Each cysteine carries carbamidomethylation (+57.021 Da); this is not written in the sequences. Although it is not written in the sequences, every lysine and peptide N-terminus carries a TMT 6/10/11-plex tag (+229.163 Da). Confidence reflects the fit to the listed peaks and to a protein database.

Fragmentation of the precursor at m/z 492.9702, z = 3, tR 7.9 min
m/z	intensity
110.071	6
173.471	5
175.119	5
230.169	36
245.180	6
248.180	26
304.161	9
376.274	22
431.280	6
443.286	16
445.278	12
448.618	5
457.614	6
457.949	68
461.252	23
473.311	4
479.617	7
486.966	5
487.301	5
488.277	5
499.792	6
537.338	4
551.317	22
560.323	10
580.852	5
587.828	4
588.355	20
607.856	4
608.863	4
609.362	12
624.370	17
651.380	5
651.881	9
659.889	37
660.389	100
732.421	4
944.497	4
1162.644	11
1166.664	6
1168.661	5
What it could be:
#1 SSQKPDK - 0.99
Backbone bonds with an ion: 5 of 6
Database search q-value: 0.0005
From protein: OPA3-like protein (CTHT_0054020, G0SBL6)
Order taken from the database: P5-D6
Annotated peaks: 230.17 (intact tag); 376.27 (y1); 551.32 (b6²⁺); 588.36 (y3); 445.28 (b4²⁺); 487.30 (precursor-H2O³⁺ 13C); 580.85 (y6²⁺); 486.97 (precursor-H2O³⁺); 473.31 (y4²⁺); 537.34 (y5²⁺)

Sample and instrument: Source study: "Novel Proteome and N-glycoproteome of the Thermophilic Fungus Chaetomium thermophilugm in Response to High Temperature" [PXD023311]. The specimen is from Thermochaetoides thermophila. Experimental condition: strain: CGMCC 3.17990; material: mycelium; medium: CCM medium; time: 3 days growth; temperature: 30, 50 and 55 °C mixed in one TMT set; fraction: 7. Proteins were proteolysed with trypsin. Setup: Q Exactive Plus, HCD.